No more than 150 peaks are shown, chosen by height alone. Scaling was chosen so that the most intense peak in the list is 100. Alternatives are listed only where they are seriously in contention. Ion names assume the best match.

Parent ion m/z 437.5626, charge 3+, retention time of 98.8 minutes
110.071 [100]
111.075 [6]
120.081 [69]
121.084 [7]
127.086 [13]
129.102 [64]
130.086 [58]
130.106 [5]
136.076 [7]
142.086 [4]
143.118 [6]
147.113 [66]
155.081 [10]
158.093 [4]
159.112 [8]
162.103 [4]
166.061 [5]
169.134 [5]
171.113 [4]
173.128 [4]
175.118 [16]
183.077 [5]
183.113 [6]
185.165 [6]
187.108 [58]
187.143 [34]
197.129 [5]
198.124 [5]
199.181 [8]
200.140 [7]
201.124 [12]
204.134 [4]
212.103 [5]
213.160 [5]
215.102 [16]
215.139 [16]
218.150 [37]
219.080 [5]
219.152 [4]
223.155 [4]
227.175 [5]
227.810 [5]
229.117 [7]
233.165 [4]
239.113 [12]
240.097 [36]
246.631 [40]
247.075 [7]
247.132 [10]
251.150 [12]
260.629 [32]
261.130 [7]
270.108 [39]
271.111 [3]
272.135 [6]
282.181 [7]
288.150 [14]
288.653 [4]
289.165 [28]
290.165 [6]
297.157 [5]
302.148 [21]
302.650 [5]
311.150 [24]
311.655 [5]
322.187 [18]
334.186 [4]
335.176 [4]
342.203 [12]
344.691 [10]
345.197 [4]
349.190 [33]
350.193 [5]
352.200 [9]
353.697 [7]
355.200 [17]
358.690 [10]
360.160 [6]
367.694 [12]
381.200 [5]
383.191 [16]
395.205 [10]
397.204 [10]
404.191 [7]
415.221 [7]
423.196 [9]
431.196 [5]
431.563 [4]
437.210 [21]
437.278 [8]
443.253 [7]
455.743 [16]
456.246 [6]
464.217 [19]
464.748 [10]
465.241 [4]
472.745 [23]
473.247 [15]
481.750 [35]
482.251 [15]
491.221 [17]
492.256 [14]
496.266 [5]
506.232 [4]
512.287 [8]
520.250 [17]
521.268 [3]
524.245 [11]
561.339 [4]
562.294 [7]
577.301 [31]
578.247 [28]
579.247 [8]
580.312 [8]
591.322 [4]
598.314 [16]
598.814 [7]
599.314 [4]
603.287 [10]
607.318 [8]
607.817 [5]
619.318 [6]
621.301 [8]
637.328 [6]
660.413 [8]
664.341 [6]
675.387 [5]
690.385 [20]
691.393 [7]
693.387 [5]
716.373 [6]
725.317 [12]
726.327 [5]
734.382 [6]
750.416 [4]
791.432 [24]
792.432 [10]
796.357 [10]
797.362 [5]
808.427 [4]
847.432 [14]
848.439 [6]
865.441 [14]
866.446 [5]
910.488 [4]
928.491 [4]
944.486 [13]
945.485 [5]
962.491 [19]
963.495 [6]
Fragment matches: 110.071 -> imm H, 111.075 -> imm H M+1, 127.086 -> a2, 129.102 -> y1-H2O, 130.086 -> y1-NH3, 130.106 -> y1-H2O M+1, 147.113 -> y1, 155.081 -> b2, 187.143 -> int. TL-CO, 197.129 -> int. TL-H2O, 199.181 -> int. LL-CO, 200.140 -> y2-H2O, 201.124 -> y2-NH3, 215.139 -> int. TL, 218.150 -> y2, 219.080 -> int. DM-CO, 219.152 -> y2 M+1, 223.155 -> int. LH-CO, 227.175 -> int. LL, 229.117 -> int. DL, 239.113 -> int. HT, 247.075 -> int. DM, 251.150 -> int. LH, 260.629 -> b5^2, 261.130 -> b5^2 M+1, 270.108 -> b3, 271.111 -> b3 M+1, 302.148 -> b6-H2O^2, 302.650 -> b6-H2O^2 M+1, 311.150 -> b6^2, 311.655 -> b6^2 M+1, 334.186 -> int. LHT-H2O, 342.203 -> int. LLD, 349.190 -> y3, 350.193 -> y3 M+1, 352.200 -> int. LHT, 358.690 -> b7-H2O^2, 360.160 -> int. LDM, 367.694 -> b7^2, 383.191 -> b4, 423.196 -> int. GDLH, 431.196 -> int. LDMA, 431.563 -> precursor-H2O^3, 443.253 -> int. TLLD, 455.743 -> y8-H2O^2, 456.246 -> y8-H2O^2 M+1, 464.217 -> y4, 464.748 -> y8^2, 472.745 -> b9-H2O^2, 473.247 -> b9-H2O^2 M+1, 481.750 -> b9^2, 482.251 -> b9^2 M+1, 492.256 -> a5, 512.287 -> y9-H2O^2, 520.250 -> b5, 577.301 -> y5, 598.314 -> y11-H2O^2, 598.814 -> y11-H2O^2 M+1, 599.314 -> y11-H2O^2 M+2, 603.287 -> b6-H2O, 607.318 -> y11^2, 607.817 -> y11^2 M+1, 621.301 -> b6, 690.385 -> y6, 691.393 -> y6 M+1, 716.373 -> b7-H2O, 734.382 -> b7, 791.432 -> y7, 792.432 -> y7 M+1, 910.488 -> y8-H2O, 928.491 -> y8, 944.486 -> b9-H2O, 945.485 -> b9-H2O M+1, 962.491 -> b9, 963.495 -> b9 M+1
Match: PGDLHTLLDMAK, very high
Elemental formula: C57H95N15O18S
Theoretical neutral mass: 1309.6700 Da
Mass error: -3.1 ppm
Bonds covered: 11 of 11
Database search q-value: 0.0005
Source protein: Pre-rRNA-processing protein TSR1 homolog (Tsr1, Q5SWD9)
Measured neutral mass: 1309.666 Da

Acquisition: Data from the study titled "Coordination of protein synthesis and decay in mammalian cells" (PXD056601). Species sampled: Mus musculus. Enzymatic digestion was performed using trypsin. Acquisition details: instrument Orbitrap Exploris 480, fragmentation HCD.